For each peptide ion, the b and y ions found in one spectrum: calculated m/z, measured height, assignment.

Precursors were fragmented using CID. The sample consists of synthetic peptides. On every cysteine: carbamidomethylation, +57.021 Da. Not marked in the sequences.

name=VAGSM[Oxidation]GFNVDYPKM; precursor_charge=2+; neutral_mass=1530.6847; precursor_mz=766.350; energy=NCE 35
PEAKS
- [228.134, 1] b3
- [278.153, 12] y2
- [315.166, 3] b4
- [375.206, 100] y3
- [462.202, 7] b5
- [507.242, 1] y8(2+)
- [519.223, 2] b6
- [535.752, 1] y9(2+)
- [538.269, 75] y4
- [609.270, 5] y10(2+)
- [653.296, 57] y5
- [666.292, 10] b7
- [681.297, 43] y12(2+)
- [716.815, 24] y13(2+)
- [752.365, 16] y6
- [780.334, 6] b8
- [866.408, 31] y7
- [879.403, 28] b9
- [994.430, 56] b10
- [1013.476, 11] y8
- [1070.498, 47] y9
- [1157.493, 92] b11
- [1217.533, 14] y10
- [1254.546, 3] b12
- [1304.565, 4] y11
- [1361.586, 11] y12
- [1382.641, 1] b13
- [1432.624, 1] y13
END

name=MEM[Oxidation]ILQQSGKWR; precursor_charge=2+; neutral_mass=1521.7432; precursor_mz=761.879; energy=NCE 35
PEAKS
- [261.090, 9] b2
- [361.198, 23] y2
- [381.206, 1] y6(2+)
- [408.126, 26] b3
- [445.236, 1] y7(2+)
- [489.293, 8] y3
- [501.778, 5] y8(2+)
- [521.210, 20] b4
- [546.315, 27] y4
- [558.320, 12] y9(2+)
- [581.783, 3] b10(2+)
- [631.837, 69] y10(2+)
- [633.347, 66] y5
- [634.294, 35] b5
- [674.823, 5] b11(2+)
- [696.359, 16] y11(2+)
- [762.352, 1] b6
- [889.464, 100] y7
- [890.411, 35] b7
- [977.443, 7] b8
- [1002.548, 80] y8
- [1034.464, 4] b9
- [1115.632, 24] y9
- [1162.559, 7] b10
- [1262.667, 5] y10
- [1348.639, 11] b11
- [1391.710, 1] y11
END

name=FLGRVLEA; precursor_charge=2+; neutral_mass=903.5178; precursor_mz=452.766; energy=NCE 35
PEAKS
- [219.098, 10] y2
- [261.160, 35] b2
- [294.179, 1] y5(2+)
- [318.181, 1] b3
- [332.182, 4] y3
- [343.721, 4] b6(2+)
- [379.232, 2] y7(2+)
- [408.242, 79] b7(2+)
- [474.282, 4] b4
- [573.351, 5] b5
- [587.351, 1] y5
- [644.373, 100] y6
- [686.435, 44] b6
- [757.457, 5] y7
- [815.477, 8] b7
END

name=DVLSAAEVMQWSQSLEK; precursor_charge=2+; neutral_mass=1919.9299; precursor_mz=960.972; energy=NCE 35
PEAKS
- [276.155, 4] y2
- [328.187, 1] b3
- [389.239, 23] y3
- [415.219, 3] b4
- [476.271, 39] y4
- [486.256, 6] b5
- [503.254, 1] y8(2+)
- [557.293, 12] b6
- [568.774, 1] y9(2+)
- [604.330, 39] y5
- [682.829, 1] y11(2+)
- [686.336, 26] b7
- [691.362, 100] y6
- [718.348, 2] y12(2+)
- [785.404, 66] b8
- [797.383, 9] y14(2+)
- [853.925, 17] y15(2+)
- [877.441, 82] y7
- [903.459, 3] y16(2+)
- [916.444, 56] b9
- [1005.500, 55] y8
- [1044.503, 29] b10
- [1136.541, 70] y9
- [1230.582, 73] b11
- [1235.609, 25] y10
- [1317.614, 29] b12
- [1364.651, 19] y11
- [1435.689, 16] y12
- [1445.673, 19] b13
- [1506.726, 6] y13
- [1532.705, 35] b14
- [1593.758, 5] y14
- [1645.789, 30] b15
- [1774.832, 23] b16
END

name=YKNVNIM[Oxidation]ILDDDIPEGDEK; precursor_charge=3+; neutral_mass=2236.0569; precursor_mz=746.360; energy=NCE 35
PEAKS
- [253.142, 1] b4(2+)
- [276.155, 3] y2
- [289.127, 1] y5(2+)
- [292.166, 2] b2
- [310.164, 1] b5(2+)
- [337.653, 8] y6(2+)
- [391.182, 1] y3
- [394.195, 1] y7(2+)
- [406.208, 6] b3
- [440.223, 1] b7(2+)
- [448.204, 4] y4
- [451.709, 1] y8(2+)
- [496.765, 5] b8(2+)
- [505.277, 8] b4
- [509.222, 1] y9(2+)
- [553.307, 8] b9(2+)
- [566.736, 1] y10(2+)
- [577.246, 2] y5
- [610.821, 9] b10(2+)
- [619.320, 3] b5
- [623.278, 4] y11(2+)
- [668.334, 6] b11(2+)
- [674.299, 100] y6
- [679.820, 4] y12(2+)
- [725.848, 25] b12(2+)
- [732.404, 13] b6
- [782.390, 37] b13(2+)
- [787.383, 7] y7
- [809.879, 3] y14(2+)
- [830.916, 1] b14(2+)
- [866.901, 1] y15(2+)
- [879.439, 4] b7
- [895.438, 3] b15(2+)
- [902.410, 7] y8
- [916.435, 1] y16(2+)
- [923.948, 1] b16(2+)
- [981.462, 9] b17(2+)
- [992.523, 7] b8
- [1017.437, 9] y9
- [1037.504, 1] y18(2+)
- [1105.607, 2] b9
- [1132.464, 20] y10
- [1220.634, 1] b10
- [1245.548, 4] y11
- [1335.661, 1] b11
- [1358.632, 1] y12
- [1450.688, 1] b12
- [1505.668, 1] y13
- [1563.772, 3] b13
END